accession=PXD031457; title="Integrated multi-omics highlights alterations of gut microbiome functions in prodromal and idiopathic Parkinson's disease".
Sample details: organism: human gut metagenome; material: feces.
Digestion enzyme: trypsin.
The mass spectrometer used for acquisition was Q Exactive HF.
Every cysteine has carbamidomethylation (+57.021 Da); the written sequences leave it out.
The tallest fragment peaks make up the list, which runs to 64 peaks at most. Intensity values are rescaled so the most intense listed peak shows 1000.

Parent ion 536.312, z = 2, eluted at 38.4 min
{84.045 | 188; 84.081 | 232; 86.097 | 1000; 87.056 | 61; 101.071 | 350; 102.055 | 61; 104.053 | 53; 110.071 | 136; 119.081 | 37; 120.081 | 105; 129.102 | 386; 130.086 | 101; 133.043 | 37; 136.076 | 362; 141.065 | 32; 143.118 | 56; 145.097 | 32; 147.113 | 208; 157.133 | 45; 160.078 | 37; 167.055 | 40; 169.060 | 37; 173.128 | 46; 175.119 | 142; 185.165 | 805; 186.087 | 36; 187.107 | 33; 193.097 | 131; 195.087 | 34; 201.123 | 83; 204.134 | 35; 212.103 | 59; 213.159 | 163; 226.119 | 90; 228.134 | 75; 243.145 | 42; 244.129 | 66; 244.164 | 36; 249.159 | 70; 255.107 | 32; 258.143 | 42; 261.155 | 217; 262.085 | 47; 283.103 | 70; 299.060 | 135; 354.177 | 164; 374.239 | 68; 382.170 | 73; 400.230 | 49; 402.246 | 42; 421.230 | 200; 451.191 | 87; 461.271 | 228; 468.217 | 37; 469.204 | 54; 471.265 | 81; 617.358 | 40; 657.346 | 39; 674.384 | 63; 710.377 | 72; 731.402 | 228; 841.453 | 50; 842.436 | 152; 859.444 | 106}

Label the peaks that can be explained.
y1 147.11 | y2 261.16 | y3 374.24 | y4 461.27 | y6 617.36 | y7 674.38 | y8 731.40 | b2 213.16 | y1-H2O 129.10 | y1-NH3 130.09 | y2-H2O 243.15 | y2-NH3 244.13 | y9-H2O 841.45 | y9-NH3 842.44 | y9-H2O++ 421.23 | a2 185.17 | internal SL-CO 173.13 | internal QG 186.09 | internal VS 187.11 | internal SL 201.12 | internal VQ 228.13 | Q-NH3 immonium 84.05 | K-NH3 immonium 84.08 | L/I immonium 86.10 | N immonium 87.06 | Q immonium 101.07

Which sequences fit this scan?
LVQGGGVSLNK [confident, 99%]

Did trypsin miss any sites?
Zero.

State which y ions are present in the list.
y1, y2, y3, y4, y6, y7 and y8.

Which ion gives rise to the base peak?
m/z 86.097 is L/I immonium: the immonium ion of leucine or isoleucine.

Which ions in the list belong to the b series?
b2.